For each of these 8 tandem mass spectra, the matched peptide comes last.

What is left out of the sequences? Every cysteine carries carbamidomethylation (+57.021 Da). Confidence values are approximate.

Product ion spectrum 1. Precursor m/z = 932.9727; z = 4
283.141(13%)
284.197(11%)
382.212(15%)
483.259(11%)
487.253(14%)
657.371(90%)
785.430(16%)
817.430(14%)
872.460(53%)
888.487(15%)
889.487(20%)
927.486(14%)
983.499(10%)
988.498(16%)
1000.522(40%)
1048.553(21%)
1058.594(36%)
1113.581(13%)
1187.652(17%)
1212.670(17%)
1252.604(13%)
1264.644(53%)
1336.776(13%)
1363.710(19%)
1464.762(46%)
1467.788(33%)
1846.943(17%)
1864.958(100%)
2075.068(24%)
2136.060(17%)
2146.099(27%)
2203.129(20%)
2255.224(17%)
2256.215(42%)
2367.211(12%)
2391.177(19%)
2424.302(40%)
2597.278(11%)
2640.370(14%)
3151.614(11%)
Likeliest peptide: AKAEELGLDWIAEIGAHGNVAGPDNSLQSQPSNAIR, very likely, 90%
Protein match: Probable acetyl-CoA acetyltransferase (SRIMR7_12435, A0ABY3Z019) | Protein positions: 270-305 | Measured neutral mass: 3727.862 Da
Explained peaks: 284.20 (int(LGL)), 382.21 (b4-H2O), 483.26 (int(PSNAI)), 657.37 (y6), 785.43 (y7), 872.46 (y8), 927.49 (b9), 983.50 (y9-NH3), 988.50 (b19++), 1000.52 (y9), 2075.07 (b20), 2146.10 (b21), 2203.13 (b22)

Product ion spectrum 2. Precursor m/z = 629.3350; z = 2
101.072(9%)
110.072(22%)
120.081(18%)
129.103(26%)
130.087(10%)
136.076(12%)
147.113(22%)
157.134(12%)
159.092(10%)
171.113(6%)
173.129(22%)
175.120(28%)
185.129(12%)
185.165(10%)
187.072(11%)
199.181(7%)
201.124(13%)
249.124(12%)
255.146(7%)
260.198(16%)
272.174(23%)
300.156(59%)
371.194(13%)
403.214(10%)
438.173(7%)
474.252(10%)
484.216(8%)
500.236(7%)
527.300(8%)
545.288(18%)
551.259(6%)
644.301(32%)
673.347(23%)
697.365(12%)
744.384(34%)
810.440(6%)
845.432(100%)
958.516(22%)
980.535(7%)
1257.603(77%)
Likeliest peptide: ADLITAQAAMPR, near certain, 99%
Protein match: Large ATP-binding protein (SRIMR7_42550, A0ABY3ZFE2) | Protein positions: 440-451 | Measured neutral mass: 1256.655 Da
Explained peaks: 101.07 (immonium Q), 175.12 (y1), 187.07 (b2), 255.15 (y2-NH3), 272.17 (y2), 300.16 (b3), 403.21 (y3), 474.25 (y4), 527.30 (y10-H2O++), 545.29 (y5), 673.35 (y6), 744.38 (y7), 845.43 (y8), 958.52 (y9)

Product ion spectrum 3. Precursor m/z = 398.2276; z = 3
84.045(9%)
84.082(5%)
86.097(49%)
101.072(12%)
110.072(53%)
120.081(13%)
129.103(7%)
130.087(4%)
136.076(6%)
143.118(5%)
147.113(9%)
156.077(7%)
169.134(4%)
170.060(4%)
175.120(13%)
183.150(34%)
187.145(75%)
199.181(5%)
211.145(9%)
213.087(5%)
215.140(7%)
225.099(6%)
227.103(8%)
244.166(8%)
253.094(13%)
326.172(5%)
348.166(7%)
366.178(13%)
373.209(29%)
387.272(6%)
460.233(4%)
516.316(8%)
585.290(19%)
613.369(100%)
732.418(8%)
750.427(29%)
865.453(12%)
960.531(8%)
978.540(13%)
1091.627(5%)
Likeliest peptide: TLLDHPEVLR, near certain, 99%
Protein match: Phosphoenolpyruvate-protein phosphotransferase (ptsI, A0ABY3ZB37) | Protein positions: 355-364 | Measured neutral mass: 1191.661 Da
Explained peaks: 84.05 (immonium E-H2O), 86.10 (immonium L/I), 110.07 (immonium H), 175.12 (y1), 187.15 (a2), 215.14 (b2), 225.10 (int(DH-CO)), 227.10 (int(PE)), 253.09 (int(DH)), 326.17 (int(PEV)), 366.18 (int(LDH)), 387.27 (y3), 516.32 (y4), 613.37 (y5), 732.42 (y6-H2O), 750.43 (y6), 865.45 (y7), 960.53 (y8-H2O), 978.54 (y8), 1091.63 (y9)

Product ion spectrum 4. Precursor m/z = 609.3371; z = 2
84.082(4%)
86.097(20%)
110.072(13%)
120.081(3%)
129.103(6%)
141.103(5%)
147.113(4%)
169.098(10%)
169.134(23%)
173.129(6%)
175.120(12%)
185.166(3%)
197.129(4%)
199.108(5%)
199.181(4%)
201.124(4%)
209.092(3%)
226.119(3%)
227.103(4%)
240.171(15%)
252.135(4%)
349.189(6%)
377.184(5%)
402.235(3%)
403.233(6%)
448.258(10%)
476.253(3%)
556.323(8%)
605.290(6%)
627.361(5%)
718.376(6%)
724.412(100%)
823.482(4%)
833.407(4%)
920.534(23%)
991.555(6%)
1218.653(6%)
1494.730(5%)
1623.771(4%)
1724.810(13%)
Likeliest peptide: EPAPVPAGGGLPR, near certain, 99%
Protein match: methylmalonyl-CoA mutase (mutA, A0ABY3YUQ7) | Protein positions: 468-480 | Measured neutral mass: 1216.660 Da
Explained peaks: 86.10 (immonium L/I), 141.10 (int(PA-CO)), 169.10 (int(PA)), 169.13 (int(PV-CO)), 175.12 (y1), 197.13 (int(PV)), 199.11 (a2), 209.09 (b2-H2O), 226.12 (int(PAG)), 227.10 (b2), 377.18 (b4-H2O), 476.25 (b5-H2O), 556.32 (y6), 627.36 (y7), 724.41 (y8), 823.48 (y9), 920.53 (y10)

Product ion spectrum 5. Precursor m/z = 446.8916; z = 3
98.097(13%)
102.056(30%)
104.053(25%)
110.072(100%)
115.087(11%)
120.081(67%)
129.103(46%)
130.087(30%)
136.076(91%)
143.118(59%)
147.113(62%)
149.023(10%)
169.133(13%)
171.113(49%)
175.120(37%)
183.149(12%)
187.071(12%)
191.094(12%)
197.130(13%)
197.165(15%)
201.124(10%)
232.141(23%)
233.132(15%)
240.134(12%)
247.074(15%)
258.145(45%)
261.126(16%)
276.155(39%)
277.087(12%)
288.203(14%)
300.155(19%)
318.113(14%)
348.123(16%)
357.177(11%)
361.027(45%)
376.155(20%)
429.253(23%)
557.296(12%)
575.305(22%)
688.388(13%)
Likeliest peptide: AVMDAYLEGLEK, very likely, 90%
Protein match: Transaldolase (tal2, A0ABY3ZE15) | Protein positions: 174-185 | Measured neutral mass: 1337.653 Da
Explained peaks: 102.06 (immonium E), 104.05 (immonium M), 129.10 (y1-H2O), 130.09 (y1-NH3), 136.08 (immonium Y), 143.12 (a2), 147.11 (y1), 171.11 (b2), 187.07 (int(DA)), 247.07 (int(MD)), 258.15 (y2-H2O), 276.16 (y2), 300.16 (int(LEG)), 318.11 (int(MDA)), 557.30 (y5-H2O), 575.31 (y5), 688.39 (y6)

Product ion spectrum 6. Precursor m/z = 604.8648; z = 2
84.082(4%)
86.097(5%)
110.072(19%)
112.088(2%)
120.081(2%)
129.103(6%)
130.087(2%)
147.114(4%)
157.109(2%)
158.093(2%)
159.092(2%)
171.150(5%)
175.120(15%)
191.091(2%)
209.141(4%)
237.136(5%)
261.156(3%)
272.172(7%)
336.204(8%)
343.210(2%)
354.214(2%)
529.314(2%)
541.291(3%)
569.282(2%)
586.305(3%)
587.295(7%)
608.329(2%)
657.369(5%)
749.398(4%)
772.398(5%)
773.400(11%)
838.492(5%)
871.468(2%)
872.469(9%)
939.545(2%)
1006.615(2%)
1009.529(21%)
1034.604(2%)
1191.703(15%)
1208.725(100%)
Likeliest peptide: RLVGQVANPVR, very likely, 90%
Protein match: [acyl-carrier-protein] S-malonyltransferase (fabD, A0ABY3Z7P4) | Protein positions: 241-251 | Measured neutral mass: 1207.715 Da
Explained peaks: 86.10 (immonium L/I), 112.09 (immonium R-NH3), 157.11 (y1-H2O), 158.09 (y1-NH3), 175.12 (y1), 354.21 (y3-NH3), 838.49 (b8), 939.55 (y9), 1006.62 (a10), 1034.60 (b10), 1208.73 (p)

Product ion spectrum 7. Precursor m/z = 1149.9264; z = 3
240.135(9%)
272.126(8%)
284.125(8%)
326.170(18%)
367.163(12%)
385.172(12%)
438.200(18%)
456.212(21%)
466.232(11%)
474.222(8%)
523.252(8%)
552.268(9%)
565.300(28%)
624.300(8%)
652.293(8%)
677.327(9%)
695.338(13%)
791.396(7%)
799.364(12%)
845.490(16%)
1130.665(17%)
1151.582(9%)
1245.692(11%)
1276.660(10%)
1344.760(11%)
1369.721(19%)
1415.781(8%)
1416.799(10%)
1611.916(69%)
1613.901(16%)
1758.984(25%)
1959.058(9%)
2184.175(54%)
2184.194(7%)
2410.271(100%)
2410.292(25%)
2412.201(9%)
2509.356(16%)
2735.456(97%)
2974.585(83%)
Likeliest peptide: EATTAPAAPEVPEPQAEFPVAVDTAISQEVVKR, very likely, 90%
Protein match: Multifunctional 2-oxoglutarate metabolism enzyme (kgd, A0ABY3YYC2) | Protein positions: 867-899 | Measured neutral mass: 3446.757 Da
Explained peaks: 240.14 (int(APA)), 284.13 (b3-H2O), 326.17 (int(PEV)), 385.17 (b4-H2O), 456.21 (b5-H2O), 466.23 (int(PAAPE)), 474.22 (b5), 523.25 (int(PEPQA)), 552.27 (int(PEVPE)), 565.30 (int(PAAPEV)), 624.30 (b7-H2O), 695.34 (b8-H2O), 845.49 (y7), 1130.67 (y10), 1245.69 (y11), 1344.76 (y12), 1415.78 (y13), 1611.92 (y15), 1758.98 (y16), 1959.06 (y18), 2184.18 (y20), 2410.27 (y22), 2509.36 (y23), 2735.46 (y25), 2974.59 (y28)

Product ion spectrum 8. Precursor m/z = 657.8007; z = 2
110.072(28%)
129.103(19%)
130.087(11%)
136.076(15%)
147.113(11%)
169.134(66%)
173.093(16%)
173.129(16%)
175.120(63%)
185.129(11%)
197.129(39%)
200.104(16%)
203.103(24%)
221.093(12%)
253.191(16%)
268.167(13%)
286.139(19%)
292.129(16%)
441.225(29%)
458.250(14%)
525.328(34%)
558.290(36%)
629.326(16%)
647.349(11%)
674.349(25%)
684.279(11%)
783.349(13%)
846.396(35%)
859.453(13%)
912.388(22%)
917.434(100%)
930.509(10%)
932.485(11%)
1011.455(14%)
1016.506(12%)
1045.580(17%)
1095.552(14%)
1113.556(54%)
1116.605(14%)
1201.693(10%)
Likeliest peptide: TTTVEVCEGYR, near certain, 99%
Protein match: Daunorubicin/doxorubicin resistance ATP-binding protein DrrA (drrA18, A0ABY3ZAA0) | Protein positions: 58-68 | Measured neutral mass: 1313.587 Da
Explained peaks: 136.08 (immonium Y), 175.12 (y1), 203.10 (b2), 286.14 (b3-H2O), 684.28 (y5), 783.35 (y6), 912.39 (y7), 1011.46 (y8)

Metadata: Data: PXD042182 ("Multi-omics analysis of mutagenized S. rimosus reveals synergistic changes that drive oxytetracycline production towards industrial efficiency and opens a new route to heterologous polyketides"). Taxonomy: Streptomyces rimosus subsp. rimosus. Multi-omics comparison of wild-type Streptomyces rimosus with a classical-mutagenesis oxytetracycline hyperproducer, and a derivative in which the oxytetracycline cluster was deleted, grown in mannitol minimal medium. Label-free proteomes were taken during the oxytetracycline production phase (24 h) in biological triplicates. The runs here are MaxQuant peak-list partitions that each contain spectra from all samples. The sample was digested using trypsin. Instrument: Q Exactive HF. Processing: isotope clusters collapsed and converted to charge 1; other peaks left as measured.